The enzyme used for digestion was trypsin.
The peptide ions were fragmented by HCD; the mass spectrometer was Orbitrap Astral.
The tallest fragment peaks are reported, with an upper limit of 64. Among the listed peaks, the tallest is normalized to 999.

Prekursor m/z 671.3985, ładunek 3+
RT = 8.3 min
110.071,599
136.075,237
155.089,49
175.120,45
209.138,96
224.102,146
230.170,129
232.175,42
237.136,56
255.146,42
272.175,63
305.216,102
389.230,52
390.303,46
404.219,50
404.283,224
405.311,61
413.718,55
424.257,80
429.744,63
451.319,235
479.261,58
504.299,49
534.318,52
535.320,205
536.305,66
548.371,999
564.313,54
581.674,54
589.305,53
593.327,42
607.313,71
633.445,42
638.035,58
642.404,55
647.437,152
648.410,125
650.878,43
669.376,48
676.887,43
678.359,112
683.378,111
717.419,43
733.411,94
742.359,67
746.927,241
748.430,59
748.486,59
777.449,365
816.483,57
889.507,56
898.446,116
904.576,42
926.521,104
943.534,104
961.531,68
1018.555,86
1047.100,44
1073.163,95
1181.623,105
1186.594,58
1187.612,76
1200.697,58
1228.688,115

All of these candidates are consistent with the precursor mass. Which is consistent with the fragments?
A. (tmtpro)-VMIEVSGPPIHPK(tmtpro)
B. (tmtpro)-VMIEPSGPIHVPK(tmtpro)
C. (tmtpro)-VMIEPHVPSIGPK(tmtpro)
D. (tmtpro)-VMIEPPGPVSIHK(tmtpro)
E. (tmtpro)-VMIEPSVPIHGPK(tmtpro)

Answer: B
Ion types: b and y; matched: 6 for A, 11 for B, 6 for C, 5 for D and 7 for E.

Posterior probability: 99%
Peaks accounted for:
110.071,imm H
209.138,internal HV-CO
237.136,internal HV
305.216,whole tag
404.283,b1
451.319,y1
535.320,b2
548.371,y2
589.305,internal PSGPIH
647.437,y3
648.410,b3
683.378,b10^2+
777.449,b4
961.531,b6
1018.555,b7
1200.697,a9
1228.688,b9